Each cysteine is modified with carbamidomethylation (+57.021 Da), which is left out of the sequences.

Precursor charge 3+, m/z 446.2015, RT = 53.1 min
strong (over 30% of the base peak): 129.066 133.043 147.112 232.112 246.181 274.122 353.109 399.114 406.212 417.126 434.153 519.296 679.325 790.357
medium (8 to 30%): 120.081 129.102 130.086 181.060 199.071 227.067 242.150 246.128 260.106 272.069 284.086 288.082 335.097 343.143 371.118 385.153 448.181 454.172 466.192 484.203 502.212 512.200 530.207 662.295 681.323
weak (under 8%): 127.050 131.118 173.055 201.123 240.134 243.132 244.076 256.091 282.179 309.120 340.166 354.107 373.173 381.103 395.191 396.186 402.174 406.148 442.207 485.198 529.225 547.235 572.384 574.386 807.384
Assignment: EDGDLQCLCVK (99%)
PTMs: only the fixed ones; Molecular formula: C53H89N15O21S2; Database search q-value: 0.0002
Fragment assignments:
mz,ion
147.112,y1
246.181,y2
406.212,y3
519.296,y4
679.325,y5
340.166,y5^2+
807.384,y6
417.126,b4
530.207,b5
129.102,y1-H2O
130.086,y1-NH3
662.295,y5-NH3
790.357,y6-NH3
227.067,b2-H2O
284.086,b3-H2O
399.114,b4-H2O
512.200,b5-H2O
502.212,a5
173.055,int. DG
232.112,int. CV-CO
242.150,int. LQ
246.128,int. CL-CO
260.106,int. CV
274.122,int. CL
288.082,int. DGD
434.153,int. CLC
133.043,C(cam) immonium

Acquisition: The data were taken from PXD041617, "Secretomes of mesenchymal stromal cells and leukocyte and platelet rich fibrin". Sample: Homo sapiens. Proteins were proteolysed with trypsin. The peptide ions were fragmented by HCD; the mass spectrometer was LTQ Orbitrap Elite.